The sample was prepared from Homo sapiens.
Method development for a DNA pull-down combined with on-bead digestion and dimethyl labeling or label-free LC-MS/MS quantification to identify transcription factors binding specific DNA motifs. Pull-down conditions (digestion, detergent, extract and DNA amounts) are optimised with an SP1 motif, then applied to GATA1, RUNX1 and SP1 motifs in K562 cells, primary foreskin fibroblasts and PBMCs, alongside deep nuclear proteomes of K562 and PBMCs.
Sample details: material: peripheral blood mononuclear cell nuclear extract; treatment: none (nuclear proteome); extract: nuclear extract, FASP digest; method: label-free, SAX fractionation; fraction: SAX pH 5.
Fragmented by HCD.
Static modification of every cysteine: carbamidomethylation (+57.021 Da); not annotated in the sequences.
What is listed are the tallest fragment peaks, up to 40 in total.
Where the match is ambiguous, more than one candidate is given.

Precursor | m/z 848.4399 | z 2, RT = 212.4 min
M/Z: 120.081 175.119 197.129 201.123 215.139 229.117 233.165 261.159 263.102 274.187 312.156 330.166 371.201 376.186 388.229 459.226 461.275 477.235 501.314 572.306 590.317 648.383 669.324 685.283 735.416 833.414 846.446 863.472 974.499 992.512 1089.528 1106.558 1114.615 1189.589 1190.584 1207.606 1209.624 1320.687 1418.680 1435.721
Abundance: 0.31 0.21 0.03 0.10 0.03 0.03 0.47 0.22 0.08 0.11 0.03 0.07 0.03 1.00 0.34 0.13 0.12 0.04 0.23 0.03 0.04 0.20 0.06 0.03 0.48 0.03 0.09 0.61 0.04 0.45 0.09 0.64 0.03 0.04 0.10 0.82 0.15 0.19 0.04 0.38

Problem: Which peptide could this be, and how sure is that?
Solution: LFDLTNEQSFLNVR
Match confidence: 0.99
Not ruled out: none

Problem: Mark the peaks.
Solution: 376.186 = b3, 1207.606 = y10, 1106.558 = y9, 863.472 = y7, 735.416 = y6, 233.165 = a2, 992.512 = y8, 1435.721 = y12, 388.229 = y3, 120.081 = imm F, 501.314 = y4, 261.159 = b2, 175.119 = y1, 648.383 = y5, 1320.687 = y11, 274.187 = y2, 201.123 = int DL-CO, 1190.584 = y10-NH3, 846.446 = y7-NH3, 1089.528 = y9-NH3, 263.102 = int FD, 330.166 = int DLT, 1418.680 = y12-NH3, 1189.589 = y10-H2O, 477.235 = int FDLT, 590.317 = b5, 974.499 = y8-H2O, 215.139 = int LT, 312.156 = int DLT-H2O, 371.201 = y3-NH3, 197.129 = int LT-H2O, 229.117 = int DL, 572.306 = b5-H2O

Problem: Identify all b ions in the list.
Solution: b2, b3 and b5.

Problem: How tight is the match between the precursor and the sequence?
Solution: Theoretical m/z = 848.4387, thus error = +1.5 ppm.

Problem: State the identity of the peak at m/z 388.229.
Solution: m/z 388.229 is assigned as y3, that is, the last 3 residues (NVR), charge 1+.

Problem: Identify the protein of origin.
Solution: Ras-related protein Rab-27A (RAB27A, P51159), residues 98 to 111.